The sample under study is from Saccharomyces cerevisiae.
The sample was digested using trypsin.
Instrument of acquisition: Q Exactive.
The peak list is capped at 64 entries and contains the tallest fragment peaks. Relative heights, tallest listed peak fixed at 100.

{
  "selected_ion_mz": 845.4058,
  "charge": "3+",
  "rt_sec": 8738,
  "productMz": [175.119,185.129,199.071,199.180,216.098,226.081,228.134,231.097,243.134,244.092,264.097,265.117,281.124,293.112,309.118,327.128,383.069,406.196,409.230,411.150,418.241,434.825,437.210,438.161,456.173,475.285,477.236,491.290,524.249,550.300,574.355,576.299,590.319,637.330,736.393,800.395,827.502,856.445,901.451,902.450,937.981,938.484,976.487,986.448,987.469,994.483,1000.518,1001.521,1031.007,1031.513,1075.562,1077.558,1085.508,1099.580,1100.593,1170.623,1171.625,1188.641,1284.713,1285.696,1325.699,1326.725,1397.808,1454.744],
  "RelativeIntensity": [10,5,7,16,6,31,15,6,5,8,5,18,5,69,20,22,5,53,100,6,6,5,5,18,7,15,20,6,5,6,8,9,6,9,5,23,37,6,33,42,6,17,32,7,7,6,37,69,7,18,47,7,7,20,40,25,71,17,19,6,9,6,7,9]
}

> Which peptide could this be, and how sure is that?
ENTEGEYSGIEHIVC[+45.9877]PGVVQSIK
Reliability: 0.90

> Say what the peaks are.
216.098 → a2
226.081 → b2-H2O
244.092 → b2
327.128 → b3-H2O
437.210 → int. GIEH
456.173 → b4-H2O
475.285 → y4
574.355 → y5
827.502 → y8
856.445 → y16^2
937.981 → y17^2
976.487 → y9
1031.007 → y19^2
1075.562 → y10
1170.623 → y11-H2O
1171.625 → y11-NH3
1188.641 → y11
1325.699 → y12
1454.744 → y13

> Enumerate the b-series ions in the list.
b2.

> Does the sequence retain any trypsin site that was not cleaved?
Zero missed sites.